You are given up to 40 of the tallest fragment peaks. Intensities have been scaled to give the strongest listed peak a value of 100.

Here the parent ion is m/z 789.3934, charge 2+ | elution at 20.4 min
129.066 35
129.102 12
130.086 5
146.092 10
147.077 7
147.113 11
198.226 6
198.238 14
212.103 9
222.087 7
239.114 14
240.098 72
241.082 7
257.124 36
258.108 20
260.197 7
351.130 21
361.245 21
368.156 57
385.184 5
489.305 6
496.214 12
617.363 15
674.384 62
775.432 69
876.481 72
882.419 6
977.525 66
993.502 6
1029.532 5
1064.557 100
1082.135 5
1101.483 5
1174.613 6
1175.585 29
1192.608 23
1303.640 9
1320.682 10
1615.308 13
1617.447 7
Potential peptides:
1. EQQQSTTTGGAQTLK, firm
Modified residues: none | Chemical formula: C63H108N20O27 | Backbone bonds with an ion: 12 of 14 | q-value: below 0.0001 | From protein: 26S proteasome non-ATPase regulatory subunit 1 (A0A5K4FCI3) | Protein positions: 902-916 | Precursor neutral mass: 1576.772 Da | Residues the ladder does not order: E1-Q2, G10-A11
Fragment ions:
  147.113 y1
  260.197 y2
  361.245 y3
  489.305 y4
  617.363 y6
  674.384 y7
  775.432 y8
  876.481 y9
  977.525 y10
  1064.557 y11
  1192.608 y12
  1320.682 y13
  258.108 b2
  129.102 y1-H2O
  130.086 y1-NH3
  1174.613 y12-H2O
  1175.585 y12-NH3
  1303.640 y13-NH3
  240.098 b2-H2O
  241.082 b2-NH3
  368.156 b3-H2O
  496.214 b4-H2O
  129.066 internal-GA
  257.124 internal-QQ
  385.184 internal-QQQ

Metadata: Taxonomy: Schistosoma mansoni. Conditions of this sample: material: esophageal fragment; time: adult, 45 days after mouse infection. Protease for the digest: trypsin.